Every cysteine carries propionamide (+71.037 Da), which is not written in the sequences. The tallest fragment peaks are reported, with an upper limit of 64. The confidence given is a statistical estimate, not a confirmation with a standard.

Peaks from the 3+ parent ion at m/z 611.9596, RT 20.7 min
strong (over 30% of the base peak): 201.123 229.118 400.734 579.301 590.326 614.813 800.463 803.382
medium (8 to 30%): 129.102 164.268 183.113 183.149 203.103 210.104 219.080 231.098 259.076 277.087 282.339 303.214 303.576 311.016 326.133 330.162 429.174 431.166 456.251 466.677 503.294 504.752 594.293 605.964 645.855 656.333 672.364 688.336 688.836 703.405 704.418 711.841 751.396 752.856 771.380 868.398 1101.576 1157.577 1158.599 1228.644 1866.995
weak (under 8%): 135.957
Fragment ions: 129.10 y1-H2O, 201.12 a2, 203.10 ET-CO internal, 219.08 M[+15.9949]A internal, 229.12 b2, 231.10 ET internal, 259.08 EM[+15.9949]-H2O internal, 277.09 EM[+15.9949] internal, 303.21 y2, 330.16 b3, 400.73 y7++, 456.25 y8-H2O++, 503.29 y4, 579.30 y11++, 590.33 y5, 605.96 p-H2O+++, 614.81 y12++, 656.33 y13-CH4SO++, 688.34 y13++, 688.84 y13++ iso1, 703.41 y6, 752.86 y14++, 771.38 y15-CH4SO++, 800.46 y7, 803.38 y15++, 1157.58 y11, 1228.64 y12
Best hit: VETEM[+15.9949]AGGNEPLSAERK
ID confidence: confident
Next best: none in contention
Calculated monoisotopic mass: 1832.8574 Da | Mass error: -0.3 ppm | Cleavages seen: 10 of 16 | Species: Bos taurus | Observed mass: 1832.857 Da | Stretches of unproven order: V1-E2, G7-E10, A14-E15, R16-K17

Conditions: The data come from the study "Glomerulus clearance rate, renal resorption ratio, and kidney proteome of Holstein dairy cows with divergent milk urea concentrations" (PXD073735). Organism: Bos taurus. The digesting enzyme was trypsin. These spectra were measured on Q Exactive HF.